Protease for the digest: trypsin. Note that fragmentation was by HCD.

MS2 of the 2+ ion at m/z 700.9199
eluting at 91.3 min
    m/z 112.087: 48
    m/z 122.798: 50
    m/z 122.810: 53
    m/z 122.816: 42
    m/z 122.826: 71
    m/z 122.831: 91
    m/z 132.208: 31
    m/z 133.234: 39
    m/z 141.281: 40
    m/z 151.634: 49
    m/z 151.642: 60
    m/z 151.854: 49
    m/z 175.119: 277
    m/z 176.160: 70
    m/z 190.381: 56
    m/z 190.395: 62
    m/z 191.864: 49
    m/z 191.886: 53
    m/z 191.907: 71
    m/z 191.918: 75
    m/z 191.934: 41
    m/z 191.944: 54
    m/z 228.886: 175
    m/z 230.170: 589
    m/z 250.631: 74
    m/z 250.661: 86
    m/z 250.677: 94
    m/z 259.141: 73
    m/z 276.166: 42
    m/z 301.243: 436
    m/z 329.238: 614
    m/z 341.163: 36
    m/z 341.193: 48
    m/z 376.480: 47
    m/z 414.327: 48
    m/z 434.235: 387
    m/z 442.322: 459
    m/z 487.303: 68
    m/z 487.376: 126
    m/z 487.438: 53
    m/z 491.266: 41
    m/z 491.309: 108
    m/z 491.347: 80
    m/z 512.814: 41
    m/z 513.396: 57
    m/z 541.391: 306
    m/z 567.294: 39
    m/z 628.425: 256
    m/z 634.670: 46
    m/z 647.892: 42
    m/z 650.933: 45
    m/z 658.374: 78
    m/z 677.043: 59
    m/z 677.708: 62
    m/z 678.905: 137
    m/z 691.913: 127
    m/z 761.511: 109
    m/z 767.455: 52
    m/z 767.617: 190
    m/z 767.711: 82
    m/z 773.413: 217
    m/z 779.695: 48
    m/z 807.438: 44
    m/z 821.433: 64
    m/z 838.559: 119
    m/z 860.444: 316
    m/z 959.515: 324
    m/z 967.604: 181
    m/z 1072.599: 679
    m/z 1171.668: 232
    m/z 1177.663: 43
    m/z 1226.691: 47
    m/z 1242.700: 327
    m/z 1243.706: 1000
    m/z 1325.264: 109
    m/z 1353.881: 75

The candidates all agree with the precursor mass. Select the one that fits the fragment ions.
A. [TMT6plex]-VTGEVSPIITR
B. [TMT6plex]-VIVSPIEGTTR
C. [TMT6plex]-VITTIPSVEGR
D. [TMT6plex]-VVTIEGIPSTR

B. Count of matched b and y ions: 5 for A, 13 for B, 5 for C and 4 for D.

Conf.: 99%
Annotation: 175.119: y1; 276.166: y2; 434.235: y4; 773.413: y7; 860.444: y8; 959.515: y9; 1072.599: y10; 329.238: b1; 442.322: b2; 541.391: b3; 628.425: b4; 838.559: b6; 967.604: b7; 259.141: y2-NH3; 301.243: a1; 414.327: a2; 513.396: a3; 691.913: prec-H2O 2+; 112.087: Imm-R-NH3; 230.170: intact tag